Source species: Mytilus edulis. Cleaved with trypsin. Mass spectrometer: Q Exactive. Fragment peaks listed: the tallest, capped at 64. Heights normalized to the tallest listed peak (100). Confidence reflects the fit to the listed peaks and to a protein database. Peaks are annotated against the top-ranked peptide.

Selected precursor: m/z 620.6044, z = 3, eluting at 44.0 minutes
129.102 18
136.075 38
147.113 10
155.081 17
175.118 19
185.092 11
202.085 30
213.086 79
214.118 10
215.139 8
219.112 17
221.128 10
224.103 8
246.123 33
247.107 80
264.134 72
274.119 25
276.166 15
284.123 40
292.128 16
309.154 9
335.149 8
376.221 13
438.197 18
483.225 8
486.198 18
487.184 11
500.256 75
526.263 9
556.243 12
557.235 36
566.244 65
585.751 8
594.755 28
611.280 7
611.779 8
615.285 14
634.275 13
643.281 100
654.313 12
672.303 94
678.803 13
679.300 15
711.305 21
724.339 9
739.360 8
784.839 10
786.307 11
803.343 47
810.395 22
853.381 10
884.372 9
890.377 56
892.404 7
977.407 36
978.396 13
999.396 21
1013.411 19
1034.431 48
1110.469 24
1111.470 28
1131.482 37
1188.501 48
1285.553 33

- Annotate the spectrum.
  y1 175.118
y2 276.166
y4 500.256
y5 615.285
y7 803.343
y8 890.377
y9 977.407
y10 1034.431
y11 1131.482
y11++ 566.244
y12++ 594.755
y13 1285.553
y13++ 643.281
y14++ 678.803
y16++ 784.839
b2 292.128
b6 672.303
b12 1188.501
y4-NH3 483.225
y12-H2O++ 585.751
y13-H2O++ 634.275
b2-H2O 274.119
b4-H2O 486.198
b4-NH3 487.184
b5-H2O 557.235
b7-H2O 711.305
a2 264.134
internal PG 155.081
internal PD-CO 185.092
internal PD 213.086
internal PDA 284.123
internal PGPG 309.154
internal PDAPG 438.197
immonium Y 136.075
y14++ M+1 679.300

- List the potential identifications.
  QYPDAPGPGSSMGDSHTR 99%